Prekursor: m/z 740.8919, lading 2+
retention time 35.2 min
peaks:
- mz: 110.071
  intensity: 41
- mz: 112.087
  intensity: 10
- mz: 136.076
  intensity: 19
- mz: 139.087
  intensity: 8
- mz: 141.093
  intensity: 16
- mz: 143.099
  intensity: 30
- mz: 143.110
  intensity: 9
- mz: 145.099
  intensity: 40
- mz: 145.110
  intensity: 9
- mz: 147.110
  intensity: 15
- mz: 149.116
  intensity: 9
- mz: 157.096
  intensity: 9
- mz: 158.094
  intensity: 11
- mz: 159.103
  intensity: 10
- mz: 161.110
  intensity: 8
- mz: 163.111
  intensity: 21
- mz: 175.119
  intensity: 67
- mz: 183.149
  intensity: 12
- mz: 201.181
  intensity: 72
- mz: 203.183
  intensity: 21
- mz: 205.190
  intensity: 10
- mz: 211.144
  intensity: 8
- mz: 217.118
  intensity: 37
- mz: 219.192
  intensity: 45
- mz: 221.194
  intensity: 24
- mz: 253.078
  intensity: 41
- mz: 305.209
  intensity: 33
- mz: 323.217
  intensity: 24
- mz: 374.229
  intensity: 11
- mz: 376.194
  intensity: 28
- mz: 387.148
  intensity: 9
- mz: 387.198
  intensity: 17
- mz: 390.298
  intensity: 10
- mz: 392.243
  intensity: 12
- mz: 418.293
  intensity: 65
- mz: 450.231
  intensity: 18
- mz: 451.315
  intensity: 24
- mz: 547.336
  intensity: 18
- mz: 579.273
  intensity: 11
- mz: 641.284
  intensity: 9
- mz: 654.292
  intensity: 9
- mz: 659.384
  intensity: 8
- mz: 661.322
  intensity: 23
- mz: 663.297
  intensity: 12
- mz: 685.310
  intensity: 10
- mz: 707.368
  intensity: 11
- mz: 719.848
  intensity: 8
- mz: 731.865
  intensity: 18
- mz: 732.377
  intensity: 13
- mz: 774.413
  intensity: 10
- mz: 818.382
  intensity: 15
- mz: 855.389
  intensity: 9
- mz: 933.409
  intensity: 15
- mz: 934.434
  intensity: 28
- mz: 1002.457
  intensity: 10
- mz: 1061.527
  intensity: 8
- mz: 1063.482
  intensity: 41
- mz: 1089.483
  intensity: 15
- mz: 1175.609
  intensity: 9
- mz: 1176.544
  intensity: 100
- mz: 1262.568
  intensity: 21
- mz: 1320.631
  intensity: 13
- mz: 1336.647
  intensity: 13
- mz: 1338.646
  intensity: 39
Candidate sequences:
1) (itraq8)-IEC(cam)IGVEGSGR (prob. 99%)
Elemental formula: C54[13C]7H105N18[15N]O21S
Error: +2.3 ppm
Cleavages seen: 6 of 10
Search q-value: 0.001
Order not fixed by the main ion series: G5-E7, G8-G10
Peak annotations: 175.119 (y1); 376.194 (y4); 661.322 (y7); 774.413 (y8); 934.434 (y9); 1063.482 (y10); 418.293 (b1); 547.336 (b2); 707.368 (b3); 158.094 (y1-17); 390.298 (a1); 732.377 (precursor-17^2); 112.087 (immonium R-17)
Looks chimeric with: (itraq8)-SSFFEESSTR/2 at m/z 740.86, with 450.231 (y4); 579.273 (y5); 1002.457 (y8); 1089.483 (y9)

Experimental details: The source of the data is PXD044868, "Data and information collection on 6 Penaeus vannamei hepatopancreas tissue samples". Organism: Penaeus vannamei. Conditions of this sample: material: hepatopancreas; treatment: white spot syndrome virus infection; time: 12 h post infection. Peptides were produced with trypsin as the protease. MS instrument: Q Exactive HF.